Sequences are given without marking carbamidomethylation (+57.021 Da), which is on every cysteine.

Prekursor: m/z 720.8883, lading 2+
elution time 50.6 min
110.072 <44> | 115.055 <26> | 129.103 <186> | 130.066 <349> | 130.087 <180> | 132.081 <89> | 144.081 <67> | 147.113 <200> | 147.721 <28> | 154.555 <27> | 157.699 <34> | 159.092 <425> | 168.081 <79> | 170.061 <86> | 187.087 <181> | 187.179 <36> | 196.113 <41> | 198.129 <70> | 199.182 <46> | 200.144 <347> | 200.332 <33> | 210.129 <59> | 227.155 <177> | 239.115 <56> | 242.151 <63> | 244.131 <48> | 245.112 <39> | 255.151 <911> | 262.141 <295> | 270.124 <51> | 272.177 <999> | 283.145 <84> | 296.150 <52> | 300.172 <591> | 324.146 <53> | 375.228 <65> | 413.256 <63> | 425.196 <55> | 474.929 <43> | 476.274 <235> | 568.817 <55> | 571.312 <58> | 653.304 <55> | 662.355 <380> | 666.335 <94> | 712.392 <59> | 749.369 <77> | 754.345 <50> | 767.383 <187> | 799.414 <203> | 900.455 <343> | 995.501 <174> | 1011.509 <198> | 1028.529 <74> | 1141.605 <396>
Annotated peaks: y1 (147.113), y2 (262.141), y3 (375.228), y4 (476.274), y5 (662.355), y6 (799.414), y7 (900.455), y8 (1028.529), y9 (1141.605), y9^2 (571.312), b2 (300.172), b3 (413.256), y1-H2O (129.103), y1-NH3 (130.087), y2-H2O (244.131), y2-NH3 (245.112), a2 (272.177), int TH (239.115), int LQ (242.151), int HW-CO (296.150), int HW (324.146), int THW (425.196), Imm-H (110.072), Imm-W (159.092)
Top candidate: WLLQTHWTLDK
Assignment confidence: 0.99
Mods: none | Formula: C69H101N17O17 | Calculated mass: 1439.7561 Da | Protein: Fermitin family homolog 3 (FERMT3, Q86UX7) | Protein positions: 72-82 | Taxon: Homo sapiens | Residues whose order the peaks leave open: W1-L2

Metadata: Source organism: Homo sapiens. Acquired with HCD fragmentation.